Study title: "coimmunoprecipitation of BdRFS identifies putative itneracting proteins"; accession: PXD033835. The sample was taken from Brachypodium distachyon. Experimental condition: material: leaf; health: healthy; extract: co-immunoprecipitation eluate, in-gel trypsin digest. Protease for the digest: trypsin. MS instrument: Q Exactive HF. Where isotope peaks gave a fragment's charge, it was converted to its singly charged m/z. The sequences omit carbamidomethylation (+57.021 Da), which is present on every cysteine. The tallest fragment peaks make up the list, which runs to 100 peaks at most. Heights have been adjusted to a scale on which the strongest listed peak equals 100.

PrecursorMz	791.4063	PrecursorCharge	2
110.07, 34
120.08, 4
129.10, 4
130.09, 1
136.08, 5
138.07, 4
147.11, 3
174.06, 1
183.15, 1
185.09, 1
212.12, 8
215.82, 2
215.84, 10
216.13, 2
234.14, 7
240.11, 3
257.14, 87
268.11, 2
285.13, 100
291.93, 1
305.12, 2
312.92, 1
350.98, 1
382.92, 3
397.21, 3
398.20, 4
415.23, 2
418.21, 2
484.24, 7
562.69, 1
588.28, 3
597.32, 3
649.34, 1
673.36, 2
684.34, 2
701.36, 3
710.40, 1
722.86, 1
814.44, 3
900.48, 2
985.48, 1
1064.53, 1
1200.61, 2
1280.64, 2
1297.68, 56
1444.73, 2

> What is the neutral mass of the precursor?
Using (m/z − 1.00728) × 2, the mass is 1580.798 Da.

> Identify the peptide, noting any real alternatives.
HFPSVNW[Trp->Kynurenin]LISYSK
Conf.: 90%

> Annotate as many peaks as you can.
- y1, 147.11
- y2, 234.14
- y3, 397.21
- y4, 484.24
- y5, 597.32
- y6, 710.40
- y7, 900.48
- y10, 1200.61
- y11, 1297.68
- y11++, 649.34
- y12, 1444.73
- y12++, 722.86
- b2, 285.13
- b8, 985.48
- y1-H2O, 129.10
- y1-NH3, 130.09
- y2-H2O, 216.13
- y11-NH3, 1280.64
- a2, 257.14
- PS internal, 185.09
- NW[Trp->Kynurenin] internal, 305.12
- PSVN internal, 398.20
- NW[Trp->Kynurenin]L internal, 418.21
- PSVNW[Trp->Kynurenin] internal, 588.28
- PSVNW[Trp->Kynurenin]L internal, 701.36
- imm. H, 110.07
- imm. F, 120.08
- imm. Y, 136.08

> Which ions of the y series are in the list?
y1, y2, y3, y4, y5, y6, y7, y10, y11 and y12.